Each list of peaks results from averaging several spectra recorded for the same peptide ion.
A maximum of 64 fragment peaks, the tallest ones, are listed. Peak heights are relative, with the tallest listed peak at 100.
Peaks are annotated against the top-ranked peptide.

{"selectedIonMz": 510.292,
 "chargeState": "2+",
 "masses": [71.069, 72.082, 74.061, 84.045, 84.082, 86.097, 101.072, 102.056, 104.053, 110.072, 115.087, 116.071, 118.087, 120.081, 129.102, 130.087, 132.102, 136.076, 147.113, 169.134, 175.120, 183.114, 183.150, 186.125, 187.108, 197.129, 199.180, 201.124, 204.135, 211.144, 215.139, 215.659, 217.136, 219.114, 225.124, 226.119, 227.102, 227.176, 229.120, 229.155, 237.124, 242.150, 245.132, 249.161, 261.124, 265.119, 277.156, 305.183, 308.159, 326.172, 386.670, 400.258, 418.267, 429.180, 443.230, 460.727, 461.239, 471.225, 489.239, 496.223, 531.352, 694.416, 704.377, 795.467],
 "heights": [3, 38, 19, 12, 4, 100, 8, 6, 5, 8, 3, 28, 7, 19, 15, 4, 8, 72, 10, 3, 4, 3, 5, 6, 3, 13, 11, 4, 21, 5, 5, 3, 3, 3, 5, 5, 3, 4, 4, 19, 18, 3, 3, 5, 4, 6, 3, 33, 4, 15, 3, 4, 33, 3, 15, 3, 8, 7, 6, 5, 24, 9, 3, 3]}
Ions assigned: 147.113 [y1+ +K]; 204.135 [y2+ +G]; 305.183 [y3+ +T]; 418.267 [y4+ +L]; 531.352 [y5+ +I]; 694.416 [y6+ +Y]; 795.467 [y7+ +T]; 225.124 [b2+ +Q(-17.03)L]; 326.172 [b3+ +T]; 489.239 [b4+ +Y]; 129.102 [y1-H2O+]; 130.087 [y1-NH3+]; 186.125 [y2-H2O+]; 187.108 [y2-NH3+]; 400.258 [y4-H2O+]; 201.124 [y4-NH3++]; 308.159 [b3-H2O+]; 471.225 [b4-H2O+]; 84.045 [a1+]; 197.129 [a2+]; 461.239 [a4+]; 199.180 [internal IL-CO]; 215.139 [internal LT]; 227.176 [internal IL]; 237.124 [internal TY-CO]; 249.161 [internal YI-CO]; 265.119 [internal TY]; 277.156 [internal YI]; 74.061 [imm. T]; 84.082 [imm. K-NH3]; 86.097 [imm. L/I]; 136.076 [imm. Y]
Candidate: Q(-17.03)LTYILTGK [near certain, 99%]
Modified residues: cyclisation to pyroglutamate on Q1 | Formula: C48H78N10O14 | Theoretical neutral mass: 1018.5699 Da | Intensity explained: 68% | Bonds covered: 7 of 8 | Protein's organism: Escherichia coli | Order not fixed by the main ion series: Q1-L2

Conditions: The material is from Escherichia coli. Fragmentation = HCD.